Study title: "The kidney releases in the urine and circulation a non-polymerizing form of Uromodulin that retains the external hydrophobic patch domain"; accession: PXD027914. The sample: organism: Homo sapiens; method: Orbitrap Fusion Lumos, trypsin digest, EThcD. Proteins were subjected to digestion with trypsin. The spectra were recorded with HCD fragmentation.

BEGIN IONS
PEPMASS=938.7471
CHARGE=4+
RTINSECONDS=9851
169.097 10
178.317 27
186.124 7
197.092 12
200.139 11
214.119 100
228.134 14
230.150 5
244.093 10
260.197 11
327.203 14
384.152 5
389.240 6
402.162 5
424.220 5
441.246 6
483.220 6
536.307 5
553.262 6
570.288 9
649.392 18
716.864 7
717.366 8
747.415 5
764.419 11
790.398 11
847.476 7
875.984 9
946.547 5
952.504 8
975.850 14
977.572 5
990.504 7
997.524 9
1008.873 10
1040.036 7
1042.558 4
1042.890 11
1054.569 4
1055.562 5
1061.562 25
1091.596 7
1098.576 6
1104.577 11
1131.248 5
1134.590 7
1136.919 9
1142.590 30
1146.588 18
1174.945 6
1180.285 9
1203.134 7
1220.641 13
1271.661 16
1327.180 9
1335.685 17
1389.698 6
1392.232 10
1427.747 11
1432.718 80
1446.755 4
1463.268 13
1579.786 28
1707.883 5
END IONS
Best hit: VNINEGTVAAIQHINVVGNTKFPDEDLVDLFELK
Certainty: 99%
PTMs: none
Chemical formula: C168H267N43O54
Calculated mass: 3750.9469 Da
Error: +3.3 ppm
Share of listed intensity explained: 79%
Bonds covered: 24 of 33
Precursor neutral mass: 3750.959 Da
Order not fixed by the main ion series: V1-N2, I11-Q12, N15-V16, G18-T20, P23-D24, D26-V28, L33-K34
Ion assignments:
186.124 → a2
197.092 → b2-17
200.139 → internal NI-28
214.119 → b2
228.134 → internal NI
230.150 → internal TK
244.093 → internal NE
260.197 → y2
327.203 → b3
389.240 → y3
402.162 → internal NEGT
424.220 → b4-17
441.246 → b4
536.307 → y4
553.262 → b5-17
570.288 → b5
649.392 → y5
716.864 → y12^2
717.366 → y12^2 isotope
764.419 → y6
790.398 → y13^2
975.850 → y26^3
990.504 → y17^2
1008.873 → y27^3
1040.036 → y18^2
1042.558 → y28^3
1042.890 → y28^3 isotope
1061.562 → y29^3
1091.596 → y9
1104.577 → y30^3
1142.590 → y31^3
1146.588 → y20^2
1180.285 → y32^3
1203.134 → y21^2
1220.641 → y10
1271.661 → y22^2
1327.180 → y23-17^2
1392.232 → y24^2
1427.747 → y25^2
1432.718 → y12
1463.268 → y26^2
1579.786 → y13
1707.883 → y14